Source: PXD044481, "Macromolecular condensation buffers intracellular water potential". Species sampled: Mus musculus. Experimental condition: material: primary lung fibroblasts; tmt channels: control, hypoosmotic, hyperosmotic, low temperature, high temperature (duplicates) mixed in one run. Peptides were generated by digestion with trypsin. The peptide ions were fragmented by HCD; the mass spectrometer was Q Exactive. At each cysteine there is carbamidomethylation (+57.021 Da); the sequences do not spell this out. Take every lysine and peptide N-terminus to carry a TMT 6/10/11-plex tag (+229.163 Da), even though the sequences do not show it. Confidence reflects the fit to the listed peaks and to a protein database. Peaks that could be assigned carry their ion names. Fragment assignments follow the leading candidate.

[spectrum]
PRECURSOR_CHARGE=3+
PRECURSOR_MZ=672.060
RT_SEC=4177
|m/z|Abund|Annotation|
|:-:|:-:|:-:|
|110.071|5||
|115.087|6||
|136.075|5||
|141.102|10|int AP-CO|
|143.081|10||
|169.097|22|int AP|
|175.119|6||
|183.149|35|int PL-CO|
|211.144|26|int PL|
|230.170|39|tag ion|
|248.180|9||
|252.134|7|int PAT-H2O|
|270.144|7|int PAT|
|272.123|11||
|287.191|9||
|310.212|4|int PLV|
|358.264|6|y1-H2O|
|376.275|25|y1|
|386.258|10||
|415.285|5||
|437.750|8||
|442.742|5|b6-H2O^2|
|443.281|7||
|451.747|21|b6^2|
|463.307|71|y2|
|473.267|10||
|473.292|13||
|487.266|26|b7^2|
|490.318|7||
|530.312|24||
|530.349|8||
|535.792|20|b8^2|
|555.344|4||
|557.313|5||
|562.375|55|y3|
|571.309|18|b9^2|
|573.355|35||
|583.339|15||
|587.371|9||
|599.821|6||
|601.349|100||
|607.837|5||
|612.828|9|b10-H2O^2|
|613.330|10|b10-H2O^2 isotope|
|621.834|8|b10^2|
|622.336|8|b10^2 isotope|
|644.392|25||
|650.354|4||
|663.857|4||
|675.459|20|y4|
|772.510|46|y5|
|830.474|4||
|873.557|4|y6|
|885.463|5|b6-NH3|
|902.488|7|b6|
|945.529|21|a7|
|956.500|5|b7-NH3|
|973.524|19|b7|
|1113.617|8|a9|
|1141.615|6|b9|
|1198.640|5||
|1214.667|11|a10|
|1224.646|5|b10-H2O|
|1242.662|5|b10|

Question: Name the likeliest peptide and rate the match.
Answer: REQTASAPATPLVSK, confident

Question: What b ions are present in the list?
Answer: b6, b7, b8, b9 and b10.